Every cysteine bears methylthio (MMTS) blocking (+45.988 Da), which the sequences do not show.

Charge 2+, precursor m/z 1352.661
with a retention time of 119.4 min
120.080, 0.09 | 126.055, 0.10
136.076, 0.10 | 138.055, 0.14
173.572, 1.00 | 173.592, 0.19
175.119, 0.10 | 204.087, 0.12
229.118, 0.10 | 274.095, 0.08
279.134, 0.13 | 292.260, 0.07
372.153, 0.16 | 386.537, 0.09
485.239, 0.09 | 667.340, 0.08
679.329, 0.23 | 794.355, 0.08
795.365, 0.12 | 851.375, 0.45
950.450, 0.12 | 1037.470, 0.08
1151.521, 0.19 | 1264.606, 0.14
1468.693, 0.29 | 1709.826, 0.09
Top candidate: NAADLYFSLLQGFINSVGDSTQESK
Confidence in the match: 99%
Modifications: none | Calculated mass: 2703.3028 Da | Bond coverage: 12 of 24 | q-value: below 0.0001 | Protein's organism: Mus musculus
Identified fragments:
- y8, 851.375
- y14, 1468.693
- y6, 679.329
- y11, 1151.521
- b4, 372.153
- y12, 1264.606
- b7, 795.365
- y9, 950.450
- int(DL), 229.118
- imm. Y, 136.076
- y16, 1709.826
- imm. F, 120.080
- b5, 485.239
- y10, 1037.470
- y7, 794.355

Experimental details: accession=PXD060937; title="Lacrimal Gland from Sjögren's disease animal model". Source species: Mus musculus. The study compares the lacrimal gland proteome of a mouse model of Sjögren's disease and aqueous-deficient dry eye with wild-type control mice. Lacrimal glands from 38-week-old male NOD-derived NOR/LtJ mice and age- and sex-matched BALB/c controls were analysed by label-free quantitative proteomics. Sample details: material: lacrimal gland; strain: NOR/LtJ (NOD-derived); health: Sjögren's disease model (dry eye); time: 38 weeks of age; extract: urea lysate, S-Trap tryptic digest. Digestion was done with trypsin. Fragmentation: HCD; instrument: Orbitrap Fusion ETD.